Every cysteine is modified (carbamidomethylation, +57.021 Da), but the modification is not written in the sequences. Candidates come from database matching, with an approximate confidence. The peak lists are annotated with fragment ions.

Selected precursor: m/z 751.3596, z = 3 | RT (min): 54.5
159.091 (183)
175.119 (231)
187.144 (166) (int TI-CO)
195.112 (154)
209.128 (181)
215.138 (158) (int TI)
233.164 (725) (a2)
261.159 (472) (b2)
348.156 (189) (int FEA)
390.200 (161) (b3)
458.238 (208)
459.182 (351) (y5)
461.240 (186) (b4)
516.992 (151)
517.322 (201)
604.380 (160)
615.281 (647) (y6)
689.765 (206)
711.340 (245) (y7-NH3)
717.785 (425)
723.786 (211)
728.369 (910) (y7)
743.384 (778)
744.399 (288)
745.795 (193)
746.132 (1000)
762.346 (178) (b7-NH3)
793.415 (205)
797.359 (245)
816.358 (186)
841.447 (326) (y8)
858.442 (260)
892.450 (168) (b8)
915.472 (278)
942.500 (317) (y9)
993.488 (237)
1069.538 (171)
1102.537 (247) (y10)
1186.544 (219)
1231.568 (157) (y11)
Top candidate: LFEAFGNIEECTILRGPDGN, 99%
Mods: only the fixed ones
Chemical formula: C98H150N26O33S
Mass error: -0.4 ppm
Explained intensity: 47%
Cleavages seen: 11 of 19
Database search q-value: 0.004
Protein's organism: Homo sapiens
Observed mass: 2251.057 Da
Order not fixed by the main ion series: L1-F2, F5-I8, G16-N20

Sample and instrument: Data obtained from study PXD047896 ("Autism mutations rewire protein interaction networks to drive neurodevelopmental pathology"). The analysed material came from Homo sapiens. The study maps protein-protein interactions of 100 high-confidence autism risk genes and of patient-derived missense variants by affinity purification-mass spectrometry in HEK293T cells, with follow-up in Xenopus and human forebrain organoids. Protein abundance was also measured after knockdown in neural progenitor cells. Conditions of this sample: method: Orbitrap Fusion Lumos, label-free. Peptides were produced with trypsin as the protease. The spectra were recorded with HCD fragmentation.